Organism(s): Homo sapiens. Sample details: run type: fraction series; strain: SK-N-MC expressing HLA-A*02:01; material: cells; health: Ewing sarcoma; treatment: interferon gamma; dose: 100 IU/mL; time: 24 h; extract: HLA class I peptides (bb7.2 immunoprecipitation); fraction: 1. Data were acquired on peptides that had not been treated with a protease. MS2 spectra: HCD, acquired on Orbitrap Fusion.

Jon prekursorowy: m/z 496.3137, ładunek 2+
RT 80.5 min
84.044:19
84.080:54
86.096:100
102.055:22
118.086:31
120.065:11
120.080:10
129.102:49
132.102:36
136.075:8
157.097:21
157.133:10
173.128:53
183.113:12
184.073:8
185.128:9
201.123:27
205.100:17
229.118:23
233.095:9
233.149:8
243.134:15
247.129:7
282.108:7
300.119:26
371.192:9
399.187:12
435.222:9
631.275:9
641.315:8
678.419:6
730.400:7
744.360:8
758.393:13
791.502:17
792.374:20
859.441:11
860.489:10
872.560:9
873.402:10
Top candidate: SLLAKVFIT
Estimated probability: 99%
Alternatives: -
Molecular formula: C48H82N10O12
Calculated monoisotopic mass: 990.6114 Da
Precursor mass error: +1.5 ppm
Cleavages seen: 4 of 8
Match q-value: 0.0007
From protein: Non-homologous end-joining factor 1 (NHEJ1, Q9H9Q4)
Organism: Homo sapiens
Measured neutral mass: 990.613 Da
Ions assigned: 120.065 y1 +T, 233.149 y2 +I, 678.419 y6, 791.502 y7 +L, 201.123 b2 +SL, 872.560 b8, 102.055 y1-H2O, 183.113 b2-H2O, 173.128 a2, 84.080 Imm-K-NH3, 86.096 Imm-L/I, 120.080 Imm-F